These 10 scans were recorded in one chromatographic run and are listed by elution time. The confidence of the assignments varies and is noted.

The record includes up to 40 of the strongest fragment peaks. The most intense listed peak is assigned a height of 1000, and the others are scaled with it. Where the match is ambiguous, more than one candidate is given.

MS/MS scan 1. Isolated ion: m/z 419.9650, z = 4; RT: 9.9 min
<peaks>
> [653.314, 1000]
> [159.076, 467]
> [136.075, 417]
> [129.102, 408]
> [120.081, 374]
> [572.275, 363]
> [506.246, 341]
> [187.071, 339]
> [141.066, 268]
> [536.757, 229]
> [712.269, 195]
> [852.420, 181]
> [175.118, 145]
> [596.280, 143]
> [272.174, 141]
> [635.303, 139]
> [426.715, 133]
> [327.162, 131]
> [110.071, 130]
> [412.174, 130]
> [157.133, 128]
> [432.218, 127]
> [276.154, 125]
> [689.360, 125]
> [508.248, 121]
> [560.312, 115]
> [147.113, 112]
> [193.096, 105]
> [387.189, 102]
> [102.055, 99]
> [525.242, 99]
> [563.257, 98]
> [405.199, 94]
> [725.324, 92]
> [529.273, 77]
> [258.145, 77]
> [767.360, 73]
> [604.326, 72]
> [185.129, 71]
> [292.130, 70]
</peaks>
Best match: [Gln->pyro-Glu]-QAARDAYEKGKETAR [toss-up]
Peak annotations:
mz,ion
136.075,imm(Y)
175.118,y1
596.280,b6
102.055,imm(E)
525.242,b5

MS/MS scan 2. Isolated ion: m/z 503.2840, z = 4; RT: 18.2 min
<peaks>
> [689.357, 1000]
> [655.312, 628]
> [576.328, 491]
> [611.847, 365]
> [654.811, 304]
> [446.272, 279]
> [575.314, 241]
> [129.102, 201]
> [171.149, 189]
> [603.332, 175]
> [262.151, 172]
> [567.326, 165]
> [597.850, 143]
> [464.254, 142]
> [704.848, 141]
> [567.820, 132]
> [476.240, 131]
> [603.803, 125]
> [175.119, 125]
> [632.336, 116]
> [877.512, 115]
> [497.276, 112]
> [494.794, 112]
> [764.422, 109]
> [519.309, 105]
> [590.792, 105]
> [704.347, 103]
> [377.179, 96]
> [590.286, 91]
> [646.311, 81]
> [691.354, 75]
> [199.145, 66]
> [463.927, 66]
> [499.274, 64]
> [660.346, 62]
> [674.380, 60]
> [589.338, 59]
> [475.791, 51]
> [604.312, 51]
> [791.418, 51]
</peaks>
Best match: LDGKRPVLASNAVGGESALR [very likely]
Peak annotations:
mz,ion
689.357,y7
576.328,b11²⁺
611.847,b12²⁺
446.272,y4
575.314,y5
603.332,b12-NH3²⁺
567.326,b11-H2O²⁺
567.820,b11-NH3²⁺
175.119,y1
632.336,y6
519.309,b10²⁺
475.791,b9²⁺

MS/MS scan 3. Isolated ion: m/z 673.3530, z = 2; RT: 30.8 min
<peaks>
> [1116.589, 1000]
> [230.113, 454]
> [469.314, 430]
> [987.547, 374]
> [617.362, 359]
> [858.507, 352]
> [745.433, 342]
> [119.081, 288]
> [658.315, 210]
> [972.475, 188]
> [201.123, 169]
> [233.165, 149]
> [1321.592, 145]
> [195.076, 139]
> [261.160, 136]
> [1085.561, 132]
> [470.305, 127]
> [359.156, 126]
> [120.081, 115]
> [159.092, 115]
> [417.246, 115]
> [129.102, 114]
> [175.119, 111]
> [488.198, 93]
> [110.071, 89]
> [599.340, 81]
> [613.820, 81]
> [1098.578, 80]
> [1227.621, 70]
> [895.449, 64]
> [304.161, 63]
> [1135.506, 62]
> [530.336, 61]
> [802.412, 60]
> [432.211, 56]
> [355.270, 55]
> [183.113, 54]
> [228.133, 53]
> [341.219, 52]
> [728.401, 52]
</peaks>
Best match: TQEELQSLLER [near certain]
Peak annotations:
mz,ion
1116.589,y9
230.113,b2
987.547,y8
617.362,y5
858.507,y7
201.123,SL internal
359.156,b3
417.246,y3
175.119,y1
488.198,b4
613.820,y10-H2O²⁺
1098.578,y9-H2O
1227.621,y10-NH3
304.161,y2
530.336,y4
183.113,SL-H2O internal
728.401,y6-NH3

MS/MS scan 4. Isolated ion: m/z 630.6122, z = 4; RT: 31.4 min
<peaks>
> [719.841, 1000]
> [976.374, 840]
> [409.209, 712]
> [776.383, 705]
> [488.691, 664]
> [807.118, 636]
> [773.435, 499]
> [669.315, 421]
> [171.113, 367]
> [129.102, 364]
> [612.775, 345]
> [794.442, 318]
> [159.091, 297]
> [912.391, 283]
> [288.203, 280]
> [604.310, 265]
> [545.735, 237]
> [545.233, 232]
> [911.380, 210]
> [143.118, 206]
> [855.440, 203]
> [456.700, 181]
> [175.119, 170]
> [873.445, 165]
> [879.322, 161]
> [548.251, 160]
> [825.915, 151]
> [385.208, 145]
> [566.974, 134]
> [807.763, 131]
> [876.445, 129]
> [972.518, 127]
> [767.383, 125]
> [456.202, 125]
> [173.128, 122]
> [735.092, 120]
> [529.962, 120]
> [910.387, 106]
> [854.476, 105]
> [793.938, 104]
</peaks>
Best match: KTGLADLIIKEELEGQKIHDIR [toss-up]
Peak annotations:
mz,ion
288.203,y2
175.119,y1
854.476,y14²⁺

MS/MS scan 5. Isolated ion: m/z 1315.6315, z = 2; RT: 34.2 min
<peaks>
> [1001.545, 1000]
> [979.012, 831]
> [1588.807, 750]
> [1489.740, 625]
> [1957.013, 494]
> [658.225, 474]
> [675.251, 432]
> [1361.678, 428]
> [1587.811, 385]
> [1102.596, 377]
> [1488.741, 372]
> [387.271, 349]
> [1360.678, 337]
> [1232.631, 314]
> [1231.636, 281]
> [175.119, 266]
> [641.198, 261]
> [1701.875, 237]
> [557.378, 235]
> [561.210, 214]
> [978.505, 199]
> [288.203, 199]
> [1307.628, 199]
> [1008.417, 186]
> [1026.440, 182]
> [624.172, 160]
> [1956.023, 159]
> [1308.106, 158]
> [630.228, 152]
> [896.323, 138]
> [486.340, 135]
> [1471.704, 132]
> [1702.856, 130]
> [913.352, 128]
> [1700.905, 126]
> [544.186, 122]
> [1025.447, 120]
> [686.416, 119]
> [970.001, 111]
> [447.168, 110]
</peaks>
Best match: NSMNNNPGTIVQEETPSMEAVVIR [near certain]
Peak annotations:
mz,ion
1001.545,y9
1489.740,y13 isotope
658.225,b6-NH3
675.251,b6
1361.678,y12 isotope
1587.811,y14
1102.596,y10
1488.741,y13
387.271,y3
1360.678,y12
1232.631,y11 isotope
1231.636,y11
175.119,y1
557.378,y5
561.210,b5
978.505,y18²⁺
288.203,y2
1026.440,b10-NH3
1956.023,y18
486.340,y4
1471.704,y13-NH3
913.352,b9-NH3
1700.905,y15
544.186,b5-NH3
1025.447,b10-H2O
686.416,y6
970.001,y18-NH3²⁺
447.168,b4

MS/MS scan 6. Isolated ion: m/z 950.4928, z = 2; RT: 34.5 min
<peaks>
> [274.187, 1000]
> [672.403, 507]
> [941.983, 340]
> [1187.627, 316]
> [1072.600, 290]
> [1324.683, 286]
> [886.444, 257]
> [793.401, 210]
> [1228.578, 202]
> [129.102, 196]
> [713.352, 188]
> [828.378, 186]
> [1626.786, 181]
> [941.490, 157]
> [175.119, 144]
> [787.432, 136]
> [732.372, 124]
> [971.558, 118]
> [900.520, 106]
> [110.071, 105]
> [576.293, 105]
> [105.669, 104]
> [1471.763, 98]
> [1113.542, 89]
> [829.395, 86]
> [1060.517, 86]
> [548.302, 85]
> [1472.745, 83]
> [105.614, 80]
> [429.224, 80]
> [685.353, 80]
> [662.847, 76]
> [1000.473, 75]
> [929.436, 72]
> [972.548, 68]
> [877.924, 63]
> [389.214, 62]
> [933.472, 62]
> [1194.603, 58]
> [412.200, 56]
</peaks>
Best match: KWNFHDTAIDGILDVR [near certain]
Peak annotations:
mz,ion
274.187,y2
672.403,y6
941.983,prec-NH3²⁺
1187.627,y11
1072.600,y10
1324.683,y12
886.444,y15²⁺
793.401,y14²⁺
1228.578,b10
713.352,b5
828.378,b6
1626.786,b14
941.490,prec-H2O²⁺
175.119,y1
787.432,y7
971.558,y9
900.520,y8
110.071,imm(H)
576.293,b4
1471.763,y13
1113.542,b9
548.302,a4
429.224,b3
685.353,a5
662.847,y12²⁺
1000.473,b8
929.436,b7
877.924,y15-NH3²⁺
389.214,y3
412.200,b3-NH3

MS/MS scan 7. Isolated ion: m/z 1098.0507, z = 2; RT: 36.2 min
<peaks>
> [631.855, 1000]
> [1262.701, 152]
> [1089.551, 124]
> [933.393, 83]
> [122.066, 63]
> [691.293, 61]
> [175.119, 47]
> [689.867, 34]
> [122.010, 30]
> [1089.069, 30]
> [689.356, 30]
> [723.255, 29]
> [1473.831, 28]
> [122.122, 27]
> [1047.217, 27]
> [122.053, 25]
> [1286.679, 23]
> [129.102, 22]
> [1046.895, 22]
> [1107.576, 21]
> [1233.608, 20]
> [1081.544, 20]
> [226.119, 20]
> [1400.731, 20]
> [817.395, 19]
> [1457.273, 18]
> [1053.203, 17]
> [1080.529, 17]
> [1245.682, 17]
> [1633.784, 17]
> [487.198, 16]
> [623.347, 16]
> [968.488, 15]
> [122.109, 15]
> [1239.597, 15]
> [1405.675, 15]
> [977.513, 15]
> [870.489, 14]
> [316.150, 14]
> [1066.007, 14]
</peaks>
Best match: NGAPSYLDDPRYCTAIGLIR [toss-up]
Peak annotations:
mz,ion
631.855,y11²⁺
1262.701,y11
933.393,b9
691.293,PSYLDD internal
175.119,y1
226.119,GAP internal
1245.682,y11-NH3
623.347,y11-NH3²⁺
968.488,y17-NH3²⁺

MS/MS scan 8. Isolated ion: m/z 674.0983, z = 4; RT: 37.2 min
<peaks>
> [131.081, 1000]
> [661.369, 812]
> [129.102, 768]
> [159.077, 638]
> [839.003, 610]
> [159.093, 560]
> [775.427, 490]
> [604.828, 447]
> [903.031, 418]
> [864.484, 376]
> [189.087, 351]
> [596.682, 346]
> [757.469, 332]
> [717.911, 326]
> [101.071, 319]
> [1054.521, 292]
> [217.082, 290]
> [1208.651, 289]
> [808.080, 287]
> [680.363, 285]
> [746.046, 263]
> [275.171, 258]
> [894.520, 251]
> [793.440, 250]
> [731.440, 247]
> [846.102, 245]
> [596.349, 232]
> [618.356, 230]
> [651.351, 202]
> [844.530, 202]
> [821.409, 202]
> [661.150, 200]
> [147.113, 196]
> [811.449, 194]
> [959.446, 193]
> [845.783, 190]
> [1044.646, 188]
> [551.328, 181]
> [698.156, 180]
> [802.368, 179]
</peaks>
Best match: SALWKDEENADIITDKAIEYIQK [near certain]
Peak annotations:
mz,ion
131.081,a2
661.369,y11²⁺
129.102,y1-H2O
159.077,b2
159.093,imm(W)
775.427,y13²⁺
604.828,y10²⁺
864.484,y7
717.911,y12²⁺
101.071,imm(Q)
1054.521,y18²⁺
1208.651,y10
808.080,y20³⁺
680.363,y5
746.046,y19³⁺
275.171,y2
793.440,y6
147.113,y1
959.446,b8
845.783,y21³⁺
551.328,y4
Another precursor seems to contribute: SEQYDLLKSILLEKSVR (3+), giving b2 217.082, y5 618.356, y6 731.440, y7 844.530, y9 1044.646

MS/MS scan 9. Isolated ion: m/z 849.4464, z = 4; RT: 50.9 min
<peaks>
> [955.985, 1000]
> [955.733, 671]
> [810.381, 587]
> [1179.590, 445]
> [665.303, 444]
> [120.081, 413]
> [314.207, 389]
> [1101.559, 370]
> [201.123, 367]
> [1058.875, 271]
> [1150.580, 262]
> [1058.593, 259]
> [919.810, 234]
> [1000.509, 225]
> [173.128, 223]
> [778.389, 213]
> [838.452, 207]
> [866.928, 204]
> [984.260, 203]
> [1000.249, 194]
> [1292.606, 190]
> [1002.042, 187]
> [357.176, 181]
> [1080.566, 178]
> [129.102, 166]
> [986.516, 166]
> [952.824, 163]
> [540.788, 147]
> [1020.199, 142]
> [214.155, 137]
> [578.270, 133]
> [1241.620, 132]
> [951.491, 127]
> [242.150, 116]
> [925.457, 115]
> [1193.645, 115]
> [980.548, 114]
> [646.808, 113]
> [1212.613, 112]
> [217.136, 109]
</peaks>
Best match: EINPKGELQAILQDILPETPSYETEEKGPR [toss-up]
Peak annotations:
mz,ion
810.381,y14²⁺
1101.559,y19²⁺
866.928,y15²⁺
1292.606,y11
357.176,b3
1080.566,b10
540.788,b10²⁺
1193.645,b11
646.808,y11²⁺
Another precursor seems to contribute: QLVRYPELGISLDFSKLPLDDAFLSSMQGR (4+), giving b2 242.150, y5 578.270, y6 665.303, y7 778.389, y8 925.457

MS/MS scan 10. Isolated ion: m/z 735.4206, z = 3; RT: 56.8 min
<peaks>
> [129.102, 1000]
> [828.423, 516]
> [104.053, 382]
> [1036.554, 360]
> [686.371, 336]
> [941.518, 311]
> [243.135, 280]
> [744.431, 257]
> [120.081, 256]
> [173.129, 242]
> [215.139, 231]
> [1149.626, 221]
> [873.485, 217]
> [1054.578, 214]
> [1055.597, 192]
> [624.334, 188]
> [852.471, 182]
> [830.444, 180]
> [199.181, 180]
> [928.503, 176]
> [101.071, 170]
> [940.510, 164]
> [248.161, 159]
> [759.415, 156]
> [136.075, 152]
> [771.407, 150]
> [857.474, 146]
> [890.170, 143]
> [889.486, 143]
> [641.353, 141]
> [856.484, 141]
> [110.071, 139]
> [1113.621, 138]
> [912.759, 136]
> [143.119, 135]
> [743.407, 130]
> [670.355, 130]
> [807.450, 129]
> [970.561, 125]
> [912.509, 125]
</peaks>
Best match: SLNLSTAVAVVLYEGLRQTGI [very likely]
Peak annotations:
mz,ion
1036.554,y9
744.431,y7
173.129,a2
1149.626,y10
873.485,y8
1055.597,b11
101.071,imm(Q)
136.075,imm(Y)
857.474,b9

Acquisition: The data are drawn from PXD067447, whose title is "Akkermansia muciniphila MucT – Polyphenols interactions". Sample organism: Akkermansia muciniphila ATCC BAA-835. Enzyme used for proteolysis: trypsin. The peptide ions were fragmented by HCD; the mass spectrometer was Orbitrap Exploris 480.